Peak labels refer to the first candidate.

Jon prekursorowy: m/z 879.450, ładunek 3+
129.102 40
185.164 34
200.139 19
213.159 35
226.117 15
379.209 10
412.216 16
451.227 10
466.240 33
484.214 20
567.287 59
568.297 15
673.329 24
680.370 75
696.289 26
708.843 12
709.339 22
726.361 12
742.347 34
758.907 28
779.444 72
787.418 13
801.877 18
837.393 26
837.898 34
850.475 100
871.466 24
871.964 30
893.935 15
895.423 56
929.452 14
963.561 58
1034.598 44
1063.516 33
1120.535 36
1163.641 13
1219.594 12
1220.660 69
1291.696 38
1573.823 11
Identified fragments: 379.209 (y3 +FGR), 466.240 (y4 +S), 567.287 (y5 +T), 680.370 (y6 +L), 779.444 (y7 +V), 850.475 (y8 +A), 963.561 (y9 +L), 1034.598 (y10 +A), 1163.641 (y11 +E), 1220.660 (y12 +G), 1291.696 (y13 +A), 758.907 (y16^2 +PGA), 1573.823 (y17 +G), 787.418 (y17^2), 871.466 (y19^2 +PA), 200.139 (b2 +AK), 412.216 (b4 +PD), 895.423 (b10), 1063.516 (b12 +PA), 1120.535 (b13 +G), 673.329 (b16^2 +PGA), 708.843 (b17^2 +A), 801.877 (b19^2 +GE), 837.393 (b20^2 +A), 893.935 (b21^2 +L), 929.452 (b22^2 +A), 185.164 (int(VL-CO)), 213.159 (int(VL)), 226.117 (int(QP)), 451.227 (int(PAGPGA)), 484.214 (int(PGSGGQ)), 837.898 (b20^2 iso1), 871.964 (y19^2 iso1)
Best match: AKPDPGSGGQPAGPGAAGEALAVLTSFGR (0.99)
Formula: C114H182N34O38
Calculated monoisotopic mass: 2635.3354 Da
Intensity explained: 87%
Bonds covered: 16 of 28
Organism: Homo sapiens
Precursor neutral mass: 2635.328 Da

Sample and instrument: The sample material stems from Homo sapiens. Dissociation method: HCD.